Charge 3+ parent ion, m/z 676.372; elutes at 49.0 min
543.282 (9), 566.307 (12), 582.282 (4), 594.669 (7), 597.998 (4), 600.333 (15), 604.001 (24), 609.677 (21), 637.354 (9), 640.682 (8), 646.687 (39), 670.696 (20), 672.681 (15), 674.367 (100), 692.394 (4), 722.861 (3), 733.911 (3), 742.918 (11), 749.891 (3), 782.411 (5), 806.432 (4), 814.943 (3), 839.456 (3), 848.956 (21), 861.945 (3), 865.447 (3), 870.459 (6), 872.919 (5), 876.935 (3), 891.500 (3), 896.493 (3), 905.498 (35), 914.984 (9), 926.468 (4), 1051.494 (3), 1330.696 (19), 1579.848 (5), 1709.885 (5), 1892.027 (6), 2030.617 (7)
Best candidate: VVVLARHFGKEFTPDLQA (confidence 0.90)
Elemental formula: C94H147N25O25 | Calculated mass: 2026.1000 Da | Cleavages seen: 6 of 17
Ions assigned:
m/z 865.447: y15++
m/z 914.984: y16++
m/z 692.394: b12++
m/z 742.918: b13++
m/z 848.956: b15++
m/z 905.498: b16++
m/z 733.911: b13-H2O++
m/z 896.493: b16-H2O++
m/z 670.696: prec-NH3+++

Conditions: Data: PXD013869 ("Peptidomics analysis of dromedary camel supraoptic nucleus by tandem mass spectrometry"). The sample was obtained from Camelus dromedarius. Sample details: run type: fraction series; material: supraoptic nucleus; setting: winter; extract: aqueous 2,5-dihydroxybenzoic acid extract, C18 HPLC fraction. The peptides under study were measured in the absence of a protease digestion step. The mass spectrometer was impact HD.